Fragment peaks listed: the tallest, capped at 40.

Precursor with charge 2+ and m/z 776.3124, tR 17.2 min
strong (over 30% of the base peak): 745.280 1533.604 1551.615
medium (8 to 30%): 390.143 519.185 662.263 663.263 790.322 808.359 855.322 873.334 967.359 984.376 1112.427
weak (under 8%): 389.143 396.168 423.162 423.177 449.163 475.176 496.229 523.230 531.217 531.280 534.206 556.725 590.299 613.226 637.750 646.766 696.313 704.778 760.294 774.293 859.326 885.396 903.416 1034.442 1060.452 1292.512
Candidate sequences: {"QMYQQQPEEY(ph)K": "99%"}
Mods: phosphorylation on Y10 | Calculated mass: 1550.6113 Da | Precursor error: -0.7 ppm | Explained intensity: 57% | Cleavages seen: 6 of 10 | From protein: Transcription factor 20 (TCF20, Q9UGU0) | Protein positions: 1088-1098 | Organism: Homo sapiens | Precursor neutral mass: 1550.610 Da
Peak assignments: y2 at 390.143, y3 at 519.185, y5 at 745.280, y6 at 873.334, y9 at 1292.512, y9^2 at 646.766, b3 at 423.177, y6-H2O at 855.322, y7-NH3 at 984.376, y8-NH3 at 1112.427, y8-NH3^2 at 556.725, y9-H2O^2 at 637.750, b4-NH3 at 534.206, b5-NH3 at 662.263, b6-NH3 at 790.322, precursor at 1551.615

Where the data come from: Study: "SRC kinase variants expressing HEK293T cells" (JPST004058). This sample is of Homo sapiens origin. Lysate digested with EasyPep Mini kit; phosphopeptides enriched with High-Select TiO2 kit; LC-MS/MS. The protein sample was treated with trypsin for digestion.